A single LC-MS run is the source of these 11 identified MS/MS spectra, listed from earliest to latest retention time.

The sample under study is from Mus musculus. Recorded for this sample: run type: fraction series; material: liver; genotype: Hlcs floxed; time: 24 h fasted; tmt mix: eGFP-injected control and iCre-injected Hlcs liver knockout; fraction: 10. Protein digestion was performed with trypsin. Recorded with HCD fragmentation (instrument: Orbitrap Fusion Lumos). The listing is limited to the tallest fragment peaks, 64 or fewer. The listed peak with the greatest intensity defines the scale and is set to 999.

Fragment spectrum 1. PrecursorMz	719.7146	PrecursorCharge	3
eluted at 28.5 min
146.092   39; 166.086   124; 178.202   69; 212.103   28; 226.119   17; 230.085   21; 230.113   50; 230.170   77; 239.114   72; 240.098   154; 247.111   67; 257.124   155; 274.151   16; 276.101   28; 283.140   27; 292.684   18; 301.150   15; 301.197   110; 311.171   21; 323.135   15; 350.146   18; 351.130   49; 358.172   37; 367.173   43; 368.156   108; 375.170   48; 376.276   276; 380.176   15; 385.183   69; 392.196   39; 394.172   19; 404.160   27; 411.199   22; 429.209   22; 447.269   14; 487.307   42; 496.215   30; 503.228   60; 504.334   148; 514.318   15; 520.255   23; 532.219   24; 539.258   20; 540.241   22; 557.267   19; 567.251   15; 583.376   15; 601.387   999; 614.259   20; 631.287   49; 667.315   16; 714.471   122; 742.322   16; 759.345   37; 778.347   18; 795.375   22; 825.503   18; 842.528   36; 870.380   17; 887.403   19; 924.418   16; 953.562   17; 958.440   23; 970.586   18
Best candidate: VM(ox)QQQQQATQQQLPQK(tmt)
Confidence: secure, 99%
Also possible: none close
Precursor error: +0.4 ppm
Backbone bonds with an ion: 13 of 15
Ion assignments: 601.387 y3; 376.276 y1; 257.124 int. QQ; 504.334 y2; 714.471 y4; 301.197 y3++; 230.170 intact tag; 385.183 int. QQQ; 247.111 b2; 503.228 b4; 230.113 int. TQ; 631.287 b5; 375.170 b3; 487.307 y2-NH3; 358.172 int. TQQ; 759.345 b6; 842.528 y5; 212.103 int. TQ-H2O; 276.101 int. M(ox)Q; 283.140 int. QAT-H2O; 404.160 int. M(ox)QQ; 532.219 int. M(ox)QQQ; 958.440 b8; 429.209 int. QQAT; 311.171 b3-CH4SO; 614.259 b5-NH3; 887.403 b7; 825.503 y5-NH3; 292.684 y3-NH3++; 970.586 y6; 226.119 int. PQ; 870.380 b7-NH3; 953.562 y6-NH3; 742.322 b6-NH3; 583.376 y3-H2O; 301.150 int. QAT

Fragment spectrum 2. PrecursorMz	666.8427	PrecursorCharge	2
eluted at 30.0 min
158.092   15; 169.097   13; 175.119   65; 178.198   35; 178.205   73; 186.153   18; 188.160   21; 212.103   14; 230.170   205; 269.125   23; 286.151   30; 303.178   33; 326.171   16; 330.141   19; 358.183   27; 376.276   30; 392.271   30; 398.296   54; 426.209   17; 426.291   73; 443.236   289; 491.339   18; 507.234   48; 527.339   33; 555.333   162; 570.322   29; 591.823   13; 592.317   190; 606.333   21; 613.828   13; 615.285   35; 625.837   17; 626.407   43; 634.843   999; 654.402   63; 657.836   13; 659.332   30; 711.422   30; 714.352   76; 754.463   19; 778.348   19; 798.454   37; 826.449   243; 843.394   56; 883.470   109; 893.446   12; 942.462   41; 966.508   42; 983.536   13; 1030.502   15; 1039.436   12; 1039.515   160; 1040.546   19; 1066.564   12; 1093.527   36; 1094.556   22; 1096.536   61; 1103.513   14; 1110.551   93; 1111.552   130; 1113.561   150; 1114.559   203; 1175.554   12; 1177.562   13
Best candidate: (tmt)-PVEVGDGM(ox)QR
Confidence: secure, 99%
Also possible: none close
Precursor error: +0.2 ppm
Backbone bonds with an ion: 8 of 9
Protein's organism: Mus musculus
Ion assignments: 634.843 precursor-CH4SO++; 443.236 y4-CH4SO; 826.449 b6; 230.170 intact tag; 555.333 b3; 883.470 b7; 714.352 y7-CH4SO; 426.291 b2; 175.119 y1; 654.402 b4; 843.394 y8-CH4SO; 398.296 a2; 507.234 y4; 626.407 a4; 966.508 b8-CH4SO; 942.462 y9-CH4SO; 798.454 a6; 615.285 y6-CH4SO; 527.339 a3; 303.178 y2; 711.422 b5; 286.151 y2-NH3; 778.348 y7; 1030.502 b8; 158.092 y1-NH3; 657.836 precursor-H2O++

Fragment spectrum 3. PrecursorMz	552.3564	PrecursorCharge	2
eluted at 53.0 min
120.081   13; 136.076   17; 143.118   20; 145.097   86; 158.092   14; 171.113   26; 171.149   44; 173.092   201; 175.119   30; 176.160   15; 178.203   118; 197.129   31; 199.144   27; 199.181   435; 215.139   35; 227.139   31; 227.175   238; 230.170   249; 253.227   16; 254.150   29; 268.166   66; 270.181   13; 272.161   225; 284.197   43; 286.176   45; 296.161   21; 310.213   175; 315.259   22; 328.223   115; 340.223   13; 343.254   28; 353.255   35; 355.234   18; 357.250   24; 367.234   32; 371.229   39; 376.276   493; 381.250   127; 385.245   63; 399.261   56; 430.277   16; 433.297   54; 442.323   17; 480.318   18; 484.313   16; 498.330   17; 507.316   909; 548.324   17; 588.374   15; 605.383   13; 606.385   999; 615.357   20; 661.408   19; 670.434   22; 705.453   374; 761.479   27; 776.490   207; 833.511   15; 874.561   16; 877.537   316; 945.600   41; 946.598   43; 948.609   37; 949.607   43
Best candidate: LITAVVMK(tmt)
Confidence: secure, 99%
Also possible: none close
Precursor error: -0.4 ppm
Backbone bonds with an ion: 6 of 7
Protein's organism: Mus musculus
Ion assignments: 606.385 y3; 507.316 y2; 376.276 y1; 199.181 a2; 705.453 y4; 877.537 y6; 230.170 intact tag; 227.175 b2; 272.161 int. TAV; 776.490 y5; 173.092 int. TA; 310.213 b3-H2O; 381.250 b4-H2O; 328.223 b3; 145.097 int. TA-CO; 268.166 int. ITA-H2O; 385.245 int. ITAV; 399.261 b4; 286.176 int. ITA; 171.149 int. VV-CO; 371.229 int. TAVV; 215.139 int. IT; 197.129 int. IT-H2O; 254.150 int. TAV-H2O; 199.144 int. VV; 171.113 int. AV; 143.118 int. AV-CO; 480.318 b5-H2O; 498.330 b5; 588.374 y3-H2O; 270.181 int. AVV

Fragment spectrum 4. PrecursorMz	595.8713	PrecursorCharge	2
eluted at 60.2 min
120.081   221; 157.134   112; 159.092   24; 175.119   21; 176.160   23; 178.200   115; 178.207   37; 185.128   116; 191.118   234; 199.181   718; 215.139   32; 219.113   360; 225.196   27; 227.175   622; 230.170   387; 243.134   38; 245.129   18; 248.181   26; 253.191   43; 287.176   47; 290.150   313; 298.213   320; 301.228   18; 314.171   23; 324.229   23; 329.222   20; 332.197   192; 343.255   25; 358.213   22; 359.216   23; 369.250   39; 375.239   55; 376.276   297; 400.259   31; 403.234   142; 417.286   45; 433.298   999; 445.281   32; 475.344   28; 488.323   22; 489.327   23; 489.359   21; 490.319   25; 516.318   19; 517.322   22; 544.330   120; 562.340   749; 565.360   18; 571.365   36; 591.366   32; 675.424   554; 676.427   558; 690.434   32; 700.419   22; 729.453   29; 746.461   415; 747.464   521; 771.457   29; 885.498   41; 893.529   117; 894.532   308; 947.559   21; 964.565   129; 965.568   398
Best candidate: IIAFALEGK(tmt)
Confidence: secure, 99%
Also possible: none close
Precursor error: +0.6 ppm
Backbone bonds with an ion: 7 of 8
Ion assignments: 433.298 y2; 562.340 y3; 199.181 a2; 227.175 b2; 675.424 y4; 746.461 y5; 230.170 intact tag; 219.113 int. AF; 298.213 b3; 290.150 int. AFA; 376.276 y1; 191.118 int. AF-CO; 120.081 imm(F); 332.197 int. IAF; 403.234 int. IAFA; 964.565 y7; 544.330 y3-H2O; 893.529 y6; 185.128 int. IA; 157.134 int. IA-CO; 417.286 a4; 243.134 int. LE; 445.281 b4; 215.139 int. LE-CO; 314.171 int. ALE; 488.323 a5; 516.318 b5

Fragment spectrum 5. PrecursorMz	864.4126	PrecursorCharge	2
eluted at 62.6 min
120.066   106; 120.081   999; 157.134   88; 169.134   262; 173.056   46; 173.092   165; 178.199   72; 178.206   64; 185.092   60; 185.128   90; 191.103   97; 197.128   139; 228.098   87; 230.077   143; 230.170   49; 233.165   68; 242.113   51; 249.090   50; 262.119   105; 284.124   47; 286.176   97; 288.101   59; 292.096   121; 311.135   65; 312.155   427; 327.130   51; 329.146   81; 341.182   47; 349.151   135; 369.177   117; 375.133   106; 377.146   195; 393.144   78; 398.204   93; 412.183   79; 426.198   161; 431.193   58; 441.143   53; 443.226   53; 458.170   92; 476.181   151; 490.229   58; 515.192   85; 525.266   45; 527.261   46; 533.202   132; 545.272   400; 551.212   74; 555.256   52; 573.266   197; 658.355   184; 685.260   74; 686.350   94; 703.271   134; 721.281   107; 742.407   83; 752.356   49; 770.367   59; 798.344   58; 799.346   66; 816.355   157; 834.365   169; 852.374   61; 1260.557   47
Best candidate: SGM(ox)TTGSTLPVDGGFLAT
Confidence: probable, 90%
Also possible: none close
Precursor error: +1.3 ppm
Backbone bonds with an ion: 6 of 17
Protein's organism: Mus musculus
Ion assignments: 120.081 imm(F); 312.155 int. PVD; 573.266 int. PVDGGF; 377.146 int. DGGF; 834.365 b9-H2O; 173.092 y2-H2O; 426.198 int. PVDGG; 476.181 b5-H2O; 230.077 int. DGG; 533.202 b6-H2O; 292.096 b3; 369.177 int. PVDG; 721.281 b8-H2O; 120.066 y1; 375.133 b4-H2O; 262.119 int. GGF; 191.103 y2; 286.176 y3-H2O; 228.098 b3-CH4SO; 329.146 b4-CH4SO; 393.144 b4; 551.212 b6; 852.374 b9

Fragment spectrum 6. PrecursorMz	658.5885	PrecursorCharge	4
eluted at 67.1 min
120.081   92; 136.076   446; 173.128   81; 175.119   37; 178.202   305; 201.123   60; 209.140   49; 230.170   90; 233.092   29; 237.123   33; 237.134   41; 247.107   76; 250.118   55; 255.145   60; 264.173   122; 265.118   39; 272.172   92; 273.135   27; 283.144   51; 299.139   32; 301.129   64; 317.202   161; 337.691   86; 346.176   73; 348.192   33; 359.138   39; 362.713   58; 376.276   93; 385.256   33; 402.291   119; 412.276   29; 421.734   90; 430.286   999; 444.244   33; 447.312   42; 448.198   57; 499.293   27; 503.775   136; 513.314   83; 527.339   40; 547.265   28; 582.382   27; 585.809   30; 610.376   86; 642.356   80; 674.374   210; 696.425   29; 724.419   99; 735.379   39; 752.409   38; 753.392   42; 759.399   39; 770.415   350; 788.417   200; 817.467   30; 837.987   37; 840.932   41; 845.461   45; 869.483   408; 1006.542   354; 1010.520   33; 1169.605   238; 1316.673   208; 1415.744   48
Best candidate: (tmt)-SLPM(ox)NYYTVFYHVQEQLPR picked at isotope +1
Confidence: secure, 99%
Also possible: none close
Backbone bonds with an ion: 16 of 18
Protein's organism: Mus musculus
Ion assignments: 430.286 b2; 136.076 imm(Y); 869.483 y7; 1006.542 y8; 770.415 y6; 1169.605 y9; 674.374 b4; 1316.673 y10; 788.417 b5; 317.202 b1; 503.775 y8++; 402.291 a2; 724.419 b5-CH4SO; 120.081 imm(F); 272.172 y2; 230.170 intact tag; 610.376 b4-CH4SO; 513.314 y4; 173.128 int. TV-CO; 642.356 y5; 247.107 int. YT-H2O; 301.129 int. YH; 201.123 int. TV; 255.145 y2-NH3; 448.198 int. FYH; 209.140 int. HV-CO; 1415.744 y11; 753.392 y6-NH3; 237.134 int. HV; 527.339 b3; 265.118 int. YT; 359.138 int. PM(ox)N; 752.409 y6-H2O; 175.119 y1; 237.123 int. YT-CO; 348.192 int. TVF; 385.256 y3; 412.276 b2-H2O; 547.265 int. VFYH; 273.135 int. YH-CO

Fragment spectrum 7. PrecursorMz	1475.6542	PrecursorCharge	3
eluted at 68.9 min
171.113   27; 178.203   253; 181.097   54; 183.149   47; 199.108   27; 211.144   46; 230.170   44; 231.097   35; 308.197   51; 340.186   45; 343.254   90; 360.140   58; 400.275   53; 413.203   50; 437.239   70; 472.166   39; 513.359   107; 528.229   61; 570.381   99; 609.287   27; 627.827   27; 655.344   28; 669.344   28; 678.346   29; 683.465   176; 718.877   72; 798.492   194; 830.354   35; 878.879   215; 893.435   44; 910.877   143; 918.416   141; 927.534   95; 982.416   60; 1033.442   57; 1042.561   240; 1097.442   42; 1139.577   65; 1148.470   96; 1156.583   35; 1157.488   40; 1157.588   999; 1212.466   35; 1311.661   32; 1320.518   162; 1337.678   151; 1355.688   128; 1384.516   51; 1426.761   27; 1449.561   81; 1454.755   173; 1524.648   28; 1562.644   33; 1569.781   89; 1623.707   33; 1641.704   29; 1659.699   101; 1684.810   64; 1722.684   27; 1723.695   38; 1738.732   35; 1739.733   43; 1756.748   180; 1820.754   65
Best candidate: (tmt)-LGLGIDEDDPTVDDTSAAVTEEMPPLEGDDDTSRM(ox)EEVD picked at isotope +1
Confidence: secure, 99%
Also possible: none close
Backbone bonds with an ion: 19 of 38
Protein's organism: Mus musculus
Ion assignments: 1157.588 b9; 1042.561 b8; 878.879 y16-CH4SO++; 798.492 b6; 1756.748 y16-CH4SO; 683.465 b5; 1454.755 b12; 1320.518 y12-CH4SO; 1337.678 b11-H2O; 910.877 y16++; 918.416 y8-CH4SO; 1355.688 b11; 513.359 b3; 1659.699 y15-CH4SO; 570.381 b4; 1148.470 y10-CH4SO; 927.534 b7; 343.254 b1; 1569.781 b13; 1449.561 y13-CH4SO; 437.239 int. PPLE; 1820.754 y16; 1139.577 b9-H2O; 1684.810 b14; 528.229 int. PTVDD; 982.416 y8; 360.140 int. TEE; 1033.442 y9-CH4SO; 181.097 int. PT-H2O; 400.275 b2; 308.197 int. PPL; 1384.516 y12; 413.203 int. DPTV; 183.149 int. PL-CO; 211.144 int. PL; 340.186 int. PLE; 230.170 intact tag; 1097.442 y9; 1723.695 y15; 1212.466 y10; 231.097 int. TE; 1562.644 y14-CH4SO; 609.287 int. PPLEGD; 1426.761 a12; 199.108 int. PT; 171.113 int. GL

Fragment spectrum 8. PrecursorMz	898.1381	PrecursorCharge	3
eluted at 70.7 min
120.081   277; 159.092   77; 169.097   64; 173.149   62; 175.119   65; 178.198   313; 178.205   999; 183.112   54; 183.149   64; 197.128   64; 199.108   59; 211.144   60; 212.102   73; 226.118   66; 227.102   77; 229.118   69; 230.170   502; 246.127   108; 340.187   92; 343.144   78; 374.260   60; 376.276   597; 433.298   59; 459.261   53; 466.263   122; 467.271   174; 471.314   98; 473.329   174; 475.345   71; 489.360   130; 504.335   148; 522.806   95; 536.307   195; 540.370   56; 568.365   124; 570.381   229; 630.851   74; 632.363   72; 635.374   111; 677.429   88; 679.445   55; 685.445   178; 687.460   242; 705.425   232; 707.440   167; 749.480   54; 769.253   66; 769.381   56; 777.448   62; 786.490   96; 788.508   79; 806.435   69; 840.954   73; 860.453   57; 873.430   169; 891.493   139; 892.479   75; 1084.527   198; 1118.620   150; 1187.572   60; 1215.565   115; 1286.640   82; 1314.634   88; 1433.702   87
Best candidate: DYPRPIMPNMVFIGGINC(cam)LQK(tmt)
Confidence: probable, 90%
Also possible: none close
Precursor error: +0.8 ppm
Backbone bonds with an ion: 9 of 20
Ion assignments: 376.276 y1; 230.170 intact tag; 120.081 imm(F); 1084.527 b9; 873.430 b7; 1118.620 y8; 504.335 y2; 891.493 y5; 1215.565 b10; 1314.634 b11; 1286.640 a11; 343.144 int. MPN; 777.448 y4; 1187.572 a10

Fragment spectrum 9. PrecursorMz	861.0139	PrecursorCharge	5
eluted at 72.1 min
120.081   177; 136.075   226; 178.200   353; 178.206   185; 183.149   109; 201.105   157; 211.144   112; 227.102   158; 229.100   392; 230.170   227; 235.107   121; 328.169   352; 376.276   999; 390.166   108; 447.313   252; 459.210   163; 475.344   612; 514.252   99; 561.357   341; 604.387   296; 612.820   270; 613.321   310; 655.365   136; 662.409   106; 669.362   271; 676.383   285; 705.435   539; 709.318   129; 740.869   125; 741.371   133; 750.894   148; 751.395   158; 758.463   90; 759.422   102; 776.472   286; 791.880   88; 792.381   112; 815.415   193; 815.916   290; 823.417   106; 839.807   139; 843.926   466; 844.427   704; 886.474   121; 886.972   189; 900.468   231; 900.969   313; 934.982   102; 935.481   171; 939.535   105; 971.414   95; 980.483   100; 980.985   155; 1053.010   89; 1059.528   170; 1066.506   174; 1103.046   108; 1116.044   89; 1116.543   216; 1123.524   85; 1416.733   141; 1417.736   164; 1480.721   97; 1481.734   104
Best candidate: (tmt)-AFITHSGSHGIYEGIC(cam)N(deam)GVPMVMMPLFGDQM(ox)DNAK(tmt) picked at isotope +1
Confidence: probable, 90%
Also possible: none close
Backbone bonds with an ion: 17 of 34
Ion assignments: 376.276 y1; 844.427 b14++ 13C; 843.926 b14++; 328.169 int. VPM; 561.357 b3; 900.969 b15++ 13C; 613.321 b10++ 13C; 815.916 b13++ 13C; 676.383 y4; 669.362 b11++; 612.820 b10++; 447.313 y2; 900.468 b15++; 230.170 intact tag; 136.075 imm(Y); 1116.543 b19++ 13C; 815.415 b13++; 120.081 imm(F); 1066.506 y7; 1059.528 y8-CH4SO; 1417.736 y11-CH4SO 13C; 459.210 int. PMVM; 751.395 b12++ 13C; 980.985 b16++ 13C; 750.894 b12++; 1416.733 y11-CH4SO; 741.371 y11++ 13C; 740.869 y11++; 823.417 y5; 662.409 b4; 1481.734 y11 13C; 759.422 y5-CH4SO; 980.483 b16++; 1480.721 y11; 1116.044 b19++; 1123.524 y8

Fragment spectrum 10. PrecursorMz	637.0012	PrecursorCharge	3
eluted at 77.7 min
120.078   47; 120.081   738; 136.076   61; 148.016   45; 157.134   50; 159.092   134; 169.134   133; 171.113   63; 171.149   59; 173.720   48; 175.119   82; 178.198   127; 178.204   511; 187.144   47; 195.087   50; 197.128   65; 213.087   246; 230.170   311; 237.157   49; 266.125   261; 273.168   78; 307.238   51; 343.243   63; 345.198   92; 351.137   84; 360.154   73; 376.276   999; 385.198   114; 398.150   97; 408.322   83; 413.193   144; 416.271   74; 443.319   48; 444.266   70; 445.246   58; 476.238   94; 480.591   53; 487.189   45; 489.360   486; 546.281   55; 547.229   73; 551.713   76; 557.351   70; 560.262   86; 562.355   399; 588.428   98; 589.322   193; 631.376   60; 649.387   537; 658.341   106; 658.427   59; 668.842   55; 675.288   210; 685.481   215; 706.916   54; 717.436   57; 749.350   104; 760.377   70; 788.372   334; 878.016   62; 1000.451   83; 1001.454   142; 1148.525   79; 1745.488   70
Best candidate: AGHFFDLPDFLSWK(tmt)
Confidence: secure, 99%
Also possible: none close
Precursor error: +2.3 ppm
Backbone bonds with an ion: 9 of 13
Protein's organism: Mus musculus
Ion assignments: 376.276 y1; 120.081 imm(F); 649.387 y3; 562.355 y2; 788.372 b7; 230.170 intact tag; 266.125 b3; 213.087 int. PD; 675.288 b6; 413.193 b4; 159.092 imm(W); 385.198 a4; 560.262 b5; 1000.451 b9; 273.168 y2-NH3++; 360.154 int. PDF; 547.229 int. HFFD; 760.377 a7; 631.376 y3-H2O; 195.087 int. GH

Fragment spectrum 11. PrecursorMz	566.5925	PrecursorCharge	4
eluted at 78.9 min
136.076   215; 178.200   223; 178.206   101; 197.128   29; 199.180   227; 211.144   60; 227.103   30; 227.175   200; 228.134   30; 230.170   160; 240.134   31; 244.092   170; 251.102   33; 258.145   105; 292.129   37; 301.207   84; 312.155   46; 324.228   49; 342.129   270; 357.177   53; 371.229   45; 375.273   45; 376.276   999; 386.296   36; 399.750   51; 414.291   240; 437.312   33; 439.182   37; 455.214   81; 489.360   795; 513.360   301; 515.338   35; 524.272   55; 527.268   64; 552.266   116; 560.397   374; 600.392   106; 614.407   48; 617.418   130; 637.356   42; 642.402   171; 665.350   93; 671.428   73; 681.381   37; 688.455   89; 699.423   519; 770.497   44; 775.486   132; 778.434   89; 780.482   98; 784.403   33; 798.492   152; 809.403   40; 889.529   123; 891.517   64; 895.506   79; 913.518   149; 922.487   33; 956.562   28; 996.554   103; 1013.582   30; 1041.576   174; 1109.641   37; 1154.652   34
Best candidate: LLLPEDPLISGLLNSQALK(tmt)
Confidence: secure, 99%
Also possible: none close
Precursor error: +0.3 ppm
Backbone bonds with an ion: 11 of 18
Protein's organism: Mus musculus
Ion assignments: 376.276 y1; 489.360 y2; 560.397 y3; 342.129 int. PED; 199.180 a2; 227.175 b2; 230.170 intact tag; 775.486 y5; 889.529 y6; 552.266 int. PEDPL; 258.145 int. ISG; 665.350 int. PEDPLI; 688.455 y4; 778.434 b7; 455.214 int. LPED; 671.428 y4-NH3; 891.517 b8; 324.228 int. LLP; 371.229 int. LISG; 681.381 b6; 439.182 int. PEDP; 437.312 b4; 240.134 int. ISG-H2O